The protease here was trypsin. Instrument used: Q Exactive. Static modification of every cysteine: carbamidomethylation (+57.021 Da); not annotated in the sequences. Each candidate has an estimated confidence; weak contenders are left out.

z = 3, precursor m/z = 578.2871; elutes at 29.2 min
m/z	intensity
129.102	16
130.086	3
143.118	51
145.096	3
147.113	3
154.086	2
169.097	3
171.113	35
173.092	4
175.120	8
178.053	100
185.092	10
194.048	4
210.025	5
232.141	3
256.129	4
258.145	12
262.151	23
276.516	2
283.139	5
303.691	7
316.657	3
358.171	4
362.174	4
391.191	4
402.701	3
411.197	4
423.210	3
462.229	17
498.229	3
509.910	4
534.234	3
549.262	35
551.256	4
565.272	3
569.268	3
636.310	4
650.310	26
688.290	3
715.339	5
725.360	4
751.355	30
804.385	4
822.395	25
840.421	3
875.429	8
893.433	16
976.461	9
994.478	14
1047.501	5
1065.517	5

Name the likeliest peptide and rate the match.
AVSPANQATAATTSAESR
Match probability: 0.99

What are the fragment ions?
143.118 a2, 171.113 b2, 549.262 y5, 751.355 y7, 650.310 y6, 822.395 y8, 262.151 y2, 462.229 y4, 893.433 y9, 994.478 y10, 258.145 b3, 185.092 SP internal, 976.461 y10-18, 875.429 y9-18, 175.120 y1, 1047.501 y11-18, 283.139 PAN internal, 1065.517 y11, 391.191 y3, 256.129 SPA internal, 173.092 AT internal, 804.385 y8-18, 411.197 PANQ internal, 169.097 PA internal, 840.421 b9, 145.096 AT-28 internal, 316.657 y6-18^2